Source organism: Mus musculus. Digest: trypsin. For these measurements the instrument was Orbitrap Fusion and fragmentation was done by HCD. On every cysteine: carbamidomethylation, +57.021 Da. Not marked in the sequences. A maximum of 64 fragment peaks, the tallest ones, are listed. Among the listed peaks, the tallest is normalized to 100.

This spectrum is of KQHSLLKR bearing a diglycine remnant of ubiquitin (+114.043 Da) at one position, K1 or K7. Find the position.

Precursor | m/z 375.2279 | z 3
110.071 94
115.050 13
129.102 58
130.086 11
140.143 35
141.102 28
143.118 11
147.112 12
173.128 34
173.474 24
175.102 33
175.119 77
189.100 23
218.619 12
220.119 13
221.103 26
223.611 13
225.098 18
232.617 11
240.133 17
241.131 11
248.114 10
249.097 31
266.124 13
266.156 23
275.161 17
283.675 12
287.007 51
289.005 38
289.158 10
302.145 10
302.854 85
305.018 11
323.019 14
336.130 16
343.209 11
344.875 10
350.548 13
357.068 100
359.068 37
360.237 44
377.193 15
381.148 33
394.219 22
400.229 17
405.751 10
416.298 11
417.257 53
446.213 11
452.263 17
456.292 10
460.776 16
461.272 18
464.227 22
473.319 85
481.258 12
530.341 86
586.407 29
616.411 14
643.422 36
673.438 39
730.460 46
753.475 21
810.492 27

Site assignment: K7 (KQHSLLK[GG]R). With the modification on K7 there is a fit to y2 at 417.257, y3 at 530.341 and y5 at 730.460; with it on K1 there is not.

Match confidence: firm
Explained peaks:
- 175.12: y1
- 417.26: y2
- 530.34: y3
- 643.42: y4
- 730.46: y5
- 394.22: b3
- 481.26: b4
- 241.13: b4++
- 400.23: y2-NH3
- 240.13: b2-NH3
- 377.19: b3-NH3
- 189.10: b3-NH3++
- 464.23: b4-NH3
- 232.62: b4-NH3++
- 289.16: b5-NH3++
- 110.07: imm(H)